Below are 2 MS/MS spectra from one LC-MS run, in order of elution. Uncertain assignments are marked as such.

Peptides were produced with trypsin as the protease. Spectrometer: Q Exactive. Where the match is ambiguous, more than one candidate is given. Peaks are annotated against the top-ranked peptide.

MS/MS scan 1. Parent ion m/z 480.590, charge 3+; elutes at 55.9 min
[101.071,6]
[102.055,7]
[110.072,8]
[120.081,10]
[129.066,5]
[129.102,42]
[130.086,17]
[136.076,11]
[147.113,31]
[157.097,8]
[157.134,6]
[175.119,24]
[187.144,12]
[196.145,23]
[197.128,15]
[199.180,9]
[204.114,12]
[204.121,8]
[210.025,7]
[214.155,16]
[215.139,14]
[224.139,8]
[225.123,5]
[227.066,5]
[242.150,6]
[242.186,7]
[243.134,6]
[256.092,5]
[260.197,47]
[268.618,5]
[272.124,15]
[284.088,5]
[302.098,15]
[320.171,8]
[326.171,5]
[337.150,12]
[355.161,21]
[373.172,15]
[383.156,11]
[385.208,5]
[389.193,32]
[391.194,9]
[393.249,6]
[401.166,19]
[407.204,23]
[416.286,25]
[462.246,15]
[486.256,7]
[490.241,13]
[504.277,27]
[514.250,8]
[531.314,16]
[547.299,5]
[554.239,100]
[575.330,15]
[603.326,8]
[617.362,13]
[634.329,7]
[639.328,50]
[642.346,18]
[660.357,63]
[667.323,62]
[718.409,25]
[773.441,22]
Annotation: none
Assignment: not identified

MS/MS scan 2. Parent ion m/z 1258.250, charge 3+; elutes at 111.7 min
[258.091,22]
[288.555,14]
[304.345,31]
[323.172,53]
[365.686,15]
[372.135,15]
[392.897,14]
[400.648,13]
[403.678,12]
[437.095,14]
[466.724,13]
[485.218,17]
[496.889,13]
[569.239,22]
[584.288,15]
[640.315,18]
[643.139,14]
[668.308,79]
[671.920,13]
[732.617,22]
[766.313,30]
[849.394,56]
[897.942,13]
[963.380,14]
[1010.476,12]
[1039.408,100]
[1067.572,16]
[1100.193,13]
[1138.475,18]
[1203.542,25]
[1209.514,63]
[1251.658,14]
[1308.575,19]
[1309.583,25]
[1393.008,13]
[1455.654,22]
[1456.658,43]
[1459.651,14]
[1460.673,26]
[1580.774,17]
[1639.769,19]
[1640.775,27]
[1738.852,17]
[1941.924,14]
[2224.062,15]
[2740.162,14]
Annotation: 766.31 y5; 1039.41 y8 +GTD; 1138.48 y9 +V; 1209.51 y10 +A; 1308.58 y11 +V; 1455.65 y12 +F; 1639.77 y14 +AL; 1738.85 y15 +V; 668.31 b7; 640.32 a7; 323.17 internal PPGA; 372.14 internal PNC[Carbamidomethyl]; 485.22 internal PNC[Carbamidomethyl]L; 584.29 internal PNC[Carbamidomethyl]LV; 1309.58 y11+i; 1456.66 y12+i; 1640.78 y14+i
Assignment: MDVPPGAPC[Carbamidomethyl]PTAPEQPNC[Carbamidomethyl]LVALFVAVGTDYHC[Carbamidomethyl]MR with an M+2 precursor (prob. 85%)
Calculated mass: 3769.7183 Da; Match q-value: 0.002